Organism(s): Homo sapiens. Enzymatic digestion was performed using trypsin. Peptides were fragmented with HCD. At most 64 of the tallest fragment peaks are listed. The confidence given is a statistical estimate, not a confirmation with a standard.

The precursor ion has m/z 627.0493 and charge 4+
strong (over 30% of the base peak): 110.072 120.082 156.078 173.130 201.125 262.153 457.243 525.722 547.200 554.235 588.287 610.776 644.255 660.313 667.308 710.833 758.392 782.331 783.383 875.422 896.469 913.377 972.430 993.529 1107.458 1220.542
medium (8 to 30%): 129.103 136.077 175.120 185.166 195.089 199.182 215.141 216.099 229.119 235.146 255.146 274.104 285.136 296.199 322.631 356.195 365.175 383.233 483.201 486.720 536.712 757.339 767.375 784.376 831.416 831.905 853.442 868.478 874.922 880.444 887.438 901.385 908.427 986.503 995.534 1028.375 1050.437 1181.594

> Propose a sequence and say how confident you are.
FHM[+15.9949]DPLSGAITVIGHMDFEESR (prob. 0.99)

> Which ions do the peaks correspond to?
110.072 = immonium H, 120.082 = immonium F, 173.130 = int. LS-CO, 175.120 = y1, 195.089 = int. GH, 201.125 = int. LS, 215.141 = int. IT, 216.099 = int. SGA, 262.153 = y2, 274.104 = b4(2+), 285.136 = b2, 322.631 = b5(2+), 483.201 = b4-CH4SO, 486.720 = b9(2+), 525.722 = y8(2+), 547.200 = b4, 554.235 = y9(2+), 610.776 = y10(2+), 644.255 = b5, 660.313 = y11(2+), 667.308 = y5, 710.833 = y12(2+), 757.339 = b6, 767.375 = y13(2+), 782.331 = y6, 874.922 = y16(2+), 875.422 = y16(2+) isotope, 901.385 = b8, 908.427 = b9-CH4SO, 913.377 = y7, 972.430 = b9, 1050.437 = y8, 1107.458 = y9, 1220.542 = y10

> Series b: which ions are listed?
b2, b4, b5, b6, b8 and b9.

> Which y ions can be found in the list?
y1, y2, y5, y6, y7, y8, y9, y10, y11, y12, y13 and y16.

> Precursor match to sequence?
m/z calculated: 627.0439. Resulting error: +8.6 ppm.

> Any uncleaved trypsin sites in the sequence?
Count: 0.